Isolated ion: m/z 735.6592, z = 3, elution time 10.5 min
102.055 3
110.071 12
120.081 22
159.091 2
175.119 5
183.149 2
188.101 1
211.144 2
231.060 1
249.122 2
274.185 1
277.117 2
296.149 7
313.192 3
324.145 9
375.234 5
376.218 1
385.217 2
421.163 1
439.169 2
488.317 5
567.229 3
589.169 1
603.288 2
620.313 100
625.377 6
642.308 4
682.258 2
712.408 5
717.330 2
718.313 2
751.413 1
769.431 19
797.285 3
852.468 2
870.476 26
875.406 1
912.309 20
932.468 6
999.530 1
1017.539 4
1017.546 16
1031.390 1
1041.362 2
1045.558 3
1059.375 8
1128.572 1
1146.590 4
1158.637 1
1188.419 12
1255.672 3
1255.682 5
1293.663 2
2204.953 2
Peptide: HWDQDDDFEFTGSHLTVR
Reliability: near certain
Close rivals: none
PTMs: none; Molecular formula: C97H133N27O33; Neutral mass: 2203.956 Da; Stretches of unproven order: H1-W2
Peak labels:
y1	175.119
y2	274.185
y3	375.234
y4	488.317
y5	625.377
y5²⁺	313.192
y6	712.408
y7	769.431
y7²⁺	385.217
y8	870.476
y9	1017.546
y10	1146.590
y11	1293.663
b2	324.145
b3	439.169
b4	567.229
b5	682.258
b6	797.285
b7	912.309
b8	1059.375
b9	1188.419
y7-H2O	751.413
y8-H2O	852.468
y9-H2O	999.530
y10-H2O	1128.572
b3-H2O	421.163
b8-H2O	1041.362
a2	296.149
a8	1031.390
precursor	2204.953
int DD	231.060
int FT	249.122
int FE	277.117
imm. E	102.055
imm. H	110.071
imm. F	120.081
imm. W	159.091

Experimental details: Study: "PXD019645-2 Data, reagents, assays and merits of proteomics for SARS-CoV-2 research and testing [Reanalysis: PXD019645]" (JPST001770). Protease: trypsin. Spectra were acquired on Orbitrap Fusion Lumos.